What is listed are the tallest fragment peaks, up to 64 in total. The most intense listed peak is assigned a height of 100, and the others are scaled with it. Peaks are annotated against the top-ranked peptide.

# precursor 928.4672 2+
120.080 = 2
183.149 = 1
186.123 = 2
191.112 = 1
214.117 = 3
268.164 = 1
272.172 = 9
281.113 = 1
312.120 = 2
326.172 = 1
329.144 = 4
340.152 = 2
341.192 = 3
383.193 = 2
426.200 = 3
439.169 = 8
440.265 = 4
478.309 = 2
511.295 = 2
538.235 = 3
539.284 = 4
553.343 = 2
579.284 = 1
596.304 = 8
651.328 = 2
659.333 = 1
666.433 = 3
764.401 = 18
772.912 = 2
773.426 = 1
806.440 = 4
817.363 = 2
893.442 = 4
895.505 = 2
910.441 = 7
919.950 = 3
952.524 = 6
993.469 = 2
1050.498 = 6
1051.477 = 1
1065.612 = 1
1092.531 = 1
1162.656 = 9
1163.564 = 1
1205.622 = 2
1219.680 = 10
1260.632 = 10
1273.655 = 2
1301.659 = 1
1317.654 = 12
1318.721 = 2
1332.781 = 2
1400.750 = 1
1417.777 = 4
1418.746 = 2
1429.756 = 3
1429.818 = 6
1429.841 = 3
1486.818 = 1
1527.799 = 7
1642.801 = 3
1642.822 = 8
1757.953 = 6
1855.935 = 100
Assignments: 272.172 -> y2 | 439.169 -> y3 | 538.235 -> y4 | 651.328 -> y5 | 764.401 -> y6 | 993.469 -> y8 | 1050.498 -> y9 | 1163.564 -> y10 | 1260.632 -> y11 | 1317.654 -> y12 | 659.333 -> y12 2+ | 1527.799 -> y14 | 1642.822 -> y15 | 214.117 -> b2 | 329.144 -> b3 | 426.200 -> b4 | 539.284 -> b5 | 596.304 -> b6 | 806.440 -> b8 | 1092.531 -> b11 | 1205.622 -> b12 | 1318.721 -> b13 | 1417.777 -> b14 | 341.192 -> y3-H3PO4 | 440.265 -> y4-H3PO4 | 553.343 -> y5-H3PO4 | 666.433 -> y6-H3PO4 | 895.505 -> y8-H3PO4 | 952.524 -> y9-H3PO4 | 1065.612 -> y10-H3PO4 | 1162.656 -> y11-H3PO4 | 1219.680 -> y12-H3PO4 | 1332.781 -> y13-H3PO4 | 1429.818 -> y14-H3PO4 | 772.912 -> y15-H3PO4 2+ | 312.120 -> b3-NH3 | 579.284 -> b6-NH3 | 1301.659 -> b13-NH3 | 1400.750 -> b14-NH3 | 1486.818 -> b15-H3PO4 | 186.123 -> a2 | 919.950 -> parent-NH3 2+ | 1855.935 -> parent | 268.164 -> int PLG | 326.172 -> int DPL | 383.193 -> int DPLG
Assignment: NVDPLGPLGNDLLVS(+79.97)PR [confident, 99%]
Modified residues: phosphorylation on S15; Mass error: -2.3 ppm; Matched intensity: 86%; Bond coverage: 13 of 16; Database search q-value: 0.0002

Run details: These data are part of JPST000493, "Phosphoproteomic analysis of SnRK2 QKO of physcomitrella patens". Conditions of this sample: organism: Physcomitrella patens. The protease here was trypsin. Spectra were acquired on TripleTOF 5600.